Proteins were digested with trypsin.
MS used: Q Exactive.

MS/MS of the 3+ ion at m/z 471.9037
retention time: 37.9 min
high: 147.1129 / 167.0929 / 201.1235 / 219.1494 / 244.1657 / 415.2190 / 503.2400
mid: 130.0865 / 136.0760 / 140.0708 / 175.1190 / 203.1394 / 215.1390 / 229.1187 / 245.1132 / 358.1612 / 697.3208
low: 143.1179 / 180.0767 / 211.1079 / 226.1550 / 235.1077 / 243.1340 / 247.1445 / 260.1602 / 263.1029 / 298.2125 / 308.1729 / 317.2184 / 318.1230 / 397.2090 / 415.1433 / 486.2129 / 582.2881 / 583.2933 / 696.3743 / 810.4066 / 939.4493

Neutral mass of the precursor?
1412.689 Da = 3 × (m/z − 1.00728).

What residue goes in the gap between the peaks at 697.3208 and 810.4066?
Taking the difference yields 113.0858, in agreement with leucine or isoleucine (L/I), residue mass 113.0841.

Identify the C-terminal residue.
R = arginine.

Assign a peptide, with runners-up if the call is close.
VFDLELH[Carbamidomethyl]PAC[Carbamidomethyl]R
Estimated probability: 90%
Alternative assignments: none in contention

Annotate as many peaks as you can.
175.1190 = y1, 219.1494 = a2, 247.1445 = b2, 318.1230 = y2-NH3, 358.1612 = internal DLE, 486.2129 = y4-NH3, 503.2400 = y4, 697.3208 = y5, 810.4066 = y6, 939.4493 = y7

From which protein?
Procollagen C-endopeptidase enhancer (PCOLCE, F6WZ69), residues 117 to 127.

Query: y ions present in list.
y1, y4, y5, y6 and y7.

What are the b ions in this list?
b2.

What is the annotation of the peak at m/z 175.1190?
The ion y1 gives the peak at m/z 175.1190; it corresponds to the last residue (R), charge 1+.